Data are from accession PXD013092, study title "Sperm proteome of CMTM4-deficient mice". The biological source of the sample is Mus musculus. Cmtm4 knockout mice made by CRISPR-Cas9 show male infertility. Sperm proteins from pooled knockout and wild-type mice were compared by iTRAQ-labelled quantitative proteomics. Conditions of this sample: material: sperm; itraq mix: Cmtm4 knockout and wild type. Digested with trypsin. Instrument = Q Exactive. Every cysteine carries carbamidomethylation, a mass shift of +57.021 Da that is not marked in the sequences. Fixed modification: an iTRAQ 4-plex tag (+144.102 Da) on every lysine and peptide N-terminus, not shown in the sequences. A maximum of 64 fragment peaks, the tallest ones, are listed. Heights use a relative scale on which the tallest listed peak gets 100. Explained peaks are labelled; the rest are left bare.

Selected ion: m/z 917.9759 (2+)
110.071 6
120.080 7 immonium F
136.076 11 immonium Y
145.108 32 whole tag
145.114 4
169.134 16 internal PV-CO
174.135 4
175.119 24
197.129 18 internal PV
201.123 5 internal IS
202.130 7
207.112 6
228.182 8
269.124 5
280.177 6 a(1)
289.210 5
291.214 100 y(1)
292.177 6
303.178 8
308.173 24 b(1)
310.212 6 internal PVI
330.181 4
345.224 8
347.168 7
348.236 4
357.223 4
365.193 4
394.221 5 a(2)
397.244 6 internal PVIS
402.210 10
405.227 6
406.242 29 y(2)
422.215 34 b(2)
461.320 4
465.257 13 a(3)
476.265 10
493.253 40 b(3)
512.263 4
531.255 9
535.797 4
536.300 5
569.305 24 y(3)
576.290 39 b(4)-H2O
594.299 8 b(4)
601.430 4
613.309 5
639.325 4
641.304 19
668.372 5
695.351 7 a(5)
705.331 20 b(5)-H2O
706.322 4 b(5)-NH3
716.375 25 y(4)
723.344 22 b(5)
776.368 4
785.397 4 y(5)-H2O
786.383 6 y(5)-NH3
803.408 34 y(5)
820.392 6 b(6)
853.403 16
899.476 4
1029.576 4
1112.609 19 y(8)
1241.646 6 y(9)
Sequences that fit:
- YNATEPVISFYDK - 0.99
Calculated mass: 1833.9393 Da | Mass error: -1.1 ppm | Intensity explained: 71% | Protein's organism: Mus musculus | Observed mass: 1833.937 Da | Stretches of unproven order: V7-I8